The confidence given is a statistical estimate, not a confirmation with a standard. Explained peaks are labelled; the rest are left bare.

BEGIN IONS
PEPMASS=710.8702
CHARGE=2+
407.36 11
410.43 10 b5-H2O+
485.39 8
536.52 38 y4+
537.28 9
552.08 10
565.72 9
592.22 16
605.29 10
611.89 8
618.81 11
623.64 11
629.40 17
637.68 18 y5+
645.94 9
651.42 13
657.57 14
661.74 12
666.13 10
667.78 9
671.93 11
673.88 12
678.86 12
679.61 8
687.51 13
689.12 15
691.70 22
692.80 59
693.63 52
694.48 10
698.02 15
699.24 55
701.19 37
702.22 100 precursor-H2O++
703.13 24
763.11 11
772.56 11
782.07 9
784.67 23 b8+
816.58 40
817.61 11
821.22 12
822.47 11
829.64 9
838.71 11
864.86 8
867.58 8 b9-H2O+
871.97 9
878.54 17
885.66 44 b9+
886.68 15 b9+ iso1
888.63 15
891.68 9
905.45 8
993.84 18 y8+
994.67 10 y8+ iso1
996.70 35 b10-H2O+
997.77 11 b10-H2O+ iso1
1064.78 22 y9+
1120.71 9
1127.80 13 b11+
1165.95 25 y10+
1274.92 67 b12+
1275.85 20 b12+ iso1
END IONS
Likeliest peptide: [Acetyl]-AAATADQLTELFK
Confidence in the match: firm, 99%
Mods: acetylation on the N-terminus
Elemental formula: C63H101N15O22
Precursor mass error: +0.9 ppm
Cleavages seen: 7 of 12
From protein: Transcription elongation factor (SELMODRAFT_437865, D8QRJ9)
Location: 2-14
Taxon: Selaginella moellendorffii
Measured neutral mass: 1419.726 Da

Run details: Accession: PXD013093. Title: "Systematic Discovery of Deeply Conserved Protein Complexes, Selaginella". This one is from Selaginella moellendorffii. Recorded for this sample: run type: fraction series; material: green tissue; extract: native protein extract, size exclusion chromatography; fraction: SEC fraction 06. Peptides were produced with trypsin as the protease. Instrument for these spectra: Orbitrap Fusion Lumos. Fragment m/z values are accurate only to about 0.5.